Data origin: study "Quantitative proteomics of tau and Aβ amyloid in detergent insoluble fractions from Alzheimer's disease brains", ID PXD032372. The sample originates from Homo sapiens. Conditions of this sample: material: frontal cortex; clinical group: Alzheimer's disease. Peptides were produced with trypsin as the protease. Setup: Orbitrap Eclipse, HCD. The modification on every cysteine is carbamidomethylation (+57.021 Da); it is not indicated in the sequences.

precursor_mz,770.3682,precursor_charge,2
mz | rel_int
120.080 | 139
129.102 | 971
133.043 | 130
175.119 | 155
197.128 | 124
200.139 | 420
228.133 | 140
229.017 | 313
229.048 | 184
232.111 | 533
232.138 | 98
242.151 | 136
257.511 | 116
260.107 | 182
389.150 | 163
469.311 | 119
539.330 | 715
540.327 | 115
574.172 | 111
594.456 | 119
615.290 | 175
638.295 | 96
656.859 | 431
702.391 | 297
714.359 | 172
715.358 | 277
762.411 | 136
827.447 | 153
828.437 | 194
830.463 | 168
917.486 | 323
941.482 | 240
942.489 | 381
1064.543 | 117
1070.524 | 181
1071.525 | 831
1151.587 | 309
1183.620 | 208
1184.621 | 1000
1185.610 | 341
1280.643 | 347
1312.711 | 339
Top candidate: CVESFSQYPPLGR, 0.99
Elemental formula: C68H102N18O21S | Monoisotopic mass: 1538.7188 Da | Bonds covered: 9 of 12 | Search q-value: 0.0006 | Precursor neutral mass: 1538.722 Da | Peptide ends: one end was not made by the enzyme | Order taken from the database: C1-V2, P9-L11
Annotation: 120.080 (F immonium), 133.043 (a_1), 175.119 (y_1), 232.111 (a_2), 232.138 (y_2), 260.107 (b_2), 389.150 (b_3), 539.330 (y_5), 702.391 (y_6), 830.463 (y_7), 917.486 (y_8), 1064.543 (y_9), 1151.587 (y_10), 1280.643 (y_11)